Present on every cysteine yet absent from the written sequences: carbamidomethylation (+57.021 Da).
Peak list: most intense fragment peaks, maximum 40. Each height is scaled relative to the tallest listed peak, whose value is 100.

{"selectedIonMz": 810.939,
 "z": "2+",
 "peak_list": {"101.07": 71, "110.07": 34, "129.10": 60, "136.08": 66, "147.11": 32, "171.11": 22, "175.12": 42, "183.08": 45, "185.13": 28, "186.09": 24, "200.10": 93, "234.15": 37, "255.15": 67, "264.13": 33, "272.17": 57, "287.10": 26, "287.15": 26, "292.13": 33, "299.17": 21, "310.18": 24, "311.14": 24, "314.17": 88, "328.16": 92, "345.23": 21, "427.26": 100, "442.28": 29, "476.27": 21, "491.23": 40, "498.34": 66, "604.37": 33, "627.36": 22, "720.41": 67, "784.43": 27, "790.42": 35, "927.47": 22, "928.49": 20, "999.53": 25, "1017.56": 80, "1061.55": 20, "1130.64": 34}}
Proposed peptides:
- AQQYIGQLDKELSK, probability 0.90
Mods: none; Elemental formula: C71H117N19O24; Intensity explained: 44%; From protein: Protein yop-1 (yop-1, Q871R7); Organism: Neurospora crassa; Neutral mass: 1619.863 Da
Fragment matches: imm(Q) = 101.07, y1-H2O = 129.10, imm(Y) = 136.08, y1 = 147.11, b2-NH3 = 183.08, b2 = 200.10, y2 = 234.15, IGQ internal = 299.17, b3-NH3 = 311.14, b3 = 328.16, y4 = 476.27, b4 = 491.23, y5 = 604.37, y9 = 1017.56, y10 = 1130.64

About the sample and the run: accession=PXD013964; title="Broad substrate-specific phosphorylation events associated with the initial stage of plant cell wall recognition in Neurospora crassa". Source organism: Neurospora crassa. Sample details: strain: FGSC 2489; genotype: wild type; medium: Vogel's salts, pre-grown on 2% sucrose; treatment: glucomannodextrins; dose: 2 mM; time: 2 minute. Protease used: trypsin. Instrument used: Q Exactive.